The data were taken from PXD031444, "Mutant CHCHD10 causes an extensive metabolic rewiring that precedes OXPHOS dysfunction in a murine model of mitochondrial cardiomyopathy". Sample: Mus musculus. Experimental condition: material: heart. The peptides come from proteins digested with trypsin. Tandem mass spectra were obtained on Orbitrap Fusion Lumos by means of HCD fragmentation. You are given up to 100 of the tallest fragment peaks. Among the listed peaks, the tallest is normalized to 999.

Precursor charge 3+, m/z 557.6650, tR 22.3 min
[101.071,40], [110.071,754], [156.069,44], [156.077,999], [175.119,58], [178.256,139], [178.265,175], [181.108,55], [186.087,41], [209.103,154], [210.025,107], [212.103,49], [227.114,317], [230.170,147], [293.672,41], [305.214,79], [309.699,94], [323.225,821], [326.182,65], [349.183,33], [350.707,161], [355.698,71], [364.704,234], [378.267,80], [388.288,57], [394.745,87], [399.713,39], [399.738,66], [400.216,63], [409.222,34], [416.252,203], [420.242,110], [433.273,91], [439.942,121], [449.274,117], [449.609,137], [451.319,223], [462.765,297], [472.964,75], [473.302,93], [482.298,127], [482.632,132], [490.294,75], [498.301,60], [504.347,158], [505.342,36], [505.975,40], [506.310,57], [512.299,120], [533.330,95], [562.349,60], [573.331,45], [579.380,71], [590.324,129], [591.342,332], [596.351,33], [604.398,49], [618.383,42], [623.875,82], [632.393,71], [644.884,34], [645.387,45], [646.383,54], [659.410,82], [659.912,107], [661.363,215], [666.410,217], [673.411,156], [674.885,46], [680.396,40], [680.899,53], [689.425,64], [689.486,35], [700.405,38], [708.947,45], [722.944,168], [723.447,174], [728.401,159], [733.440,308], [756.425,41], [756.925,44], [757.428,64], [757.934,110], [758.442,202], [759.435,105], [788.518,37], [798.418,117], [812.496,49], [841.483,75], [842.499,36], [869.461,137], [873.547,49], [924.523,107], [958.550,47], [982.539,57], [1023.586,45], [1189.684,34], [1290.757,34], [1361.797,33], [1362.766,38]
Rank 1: AK[TMTpro]NALAHALQSSR
Assignment confidence: 85%
Modifications: a TMTpro tag on K2
Bond coverage: 9 of 12
Stretches of unproven order: A1-K2, L9-Q10
Peak identities:
175.12,y1
349.18,y3
590.32,y5
661.36,y6
798.42,y7
399.71,y7(2+)
869.46,y8
982.54,y9
504.35,b2
618.38,b3
309.70,b3(2+)
689.43,b4
873.55,b6
101.07,Imm-Q
110.07,Imm-H
305.21,tag ion